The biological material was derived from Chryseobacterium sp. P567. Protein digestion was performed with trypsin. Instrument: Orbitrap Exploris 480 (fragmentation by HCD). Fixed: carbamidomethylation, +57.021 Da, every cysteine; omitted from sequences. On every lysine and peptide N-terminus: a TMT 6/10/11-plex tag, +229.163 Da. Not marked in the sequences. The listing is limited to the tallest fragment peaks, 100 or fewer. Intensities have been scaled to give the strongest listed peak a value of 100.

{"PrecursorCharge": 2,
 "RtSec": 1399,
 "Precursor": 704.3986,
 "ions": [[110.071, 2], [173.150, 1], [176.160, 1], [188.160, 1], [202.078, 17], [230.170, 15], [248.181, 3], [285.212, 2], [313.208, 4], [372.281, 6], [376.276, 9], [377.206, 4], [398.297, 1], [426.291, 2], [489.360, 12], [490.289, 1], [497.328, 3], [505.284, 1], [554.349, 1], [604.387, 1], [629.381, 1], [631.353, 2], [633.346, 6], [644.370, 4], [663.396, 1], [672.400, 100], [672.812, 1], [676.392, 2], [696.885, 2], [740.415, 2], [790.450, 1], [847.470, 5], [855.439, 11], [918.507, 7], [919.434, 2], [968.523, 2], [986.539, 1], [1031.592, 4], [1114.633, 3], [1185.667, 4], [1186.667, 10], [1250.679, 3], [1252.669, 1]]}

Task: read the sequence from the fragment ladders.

The uncharged mass of the precursor at m/z 704.3986 (2+) is 1406.783 Da.

Beginning at water plus a proton (19.018), read the y ions from the C-terminus:
y1 376.276: +357.258 = K(+229.16)
y2 489.360: +113.084 = L/I
y3 604.387: +115.027 = D
y? 790.450: +186.063 = possibly W, or A + D, or E + G
y? 847.470: +57.020 = G
y? 918.507: +71.037 = A
y? 1031.592: +113.085 = L/I
The whole peptide (MH+) lies 376.20 above the last y ion, matching M(+15.99) with the terminal +229.16

b series, read from the N-terminus, beginning at a proton (1.007):
b1 377.206: +376.199 = M(+15.99) with the terminal +229.16
b2 490.289: +113.083 = L/I
b? 919.434: +429.145 = a gap (residues unknown)
Difference between MH+ less water and the last b ion: 470.35 = possibly K(+229.16) + L/I

These singly charged ions give only part of the sequence: M[Oxidation]LAG<186.063>DLK. Any L could be I.

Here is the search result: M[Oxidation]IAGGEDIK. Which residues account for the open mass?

186.063: GE, 186.064 by calculation
Peptide mass: 1406.784 Da (calculated).

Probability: 99%
Labelled peaks: y1 at 376.276; y2 at 489.360; y3 at 604.387; y5 at 790.450; y6 at 847.470; y7 at 918.507; y8 at 1031.592; b1 at 377.206; b2 at 490.289; b7 at 919.434; b2-CH4SO at 426.291; b3-CH4SO at 497.328; b4-CH4SO at 554.349; b6-CH4SO at 740.415; b7-CH4SO at 855.439; b8-CH4SO at 968.523; prec-CH4SO²⁺ at 672.400; intact tag at 230.170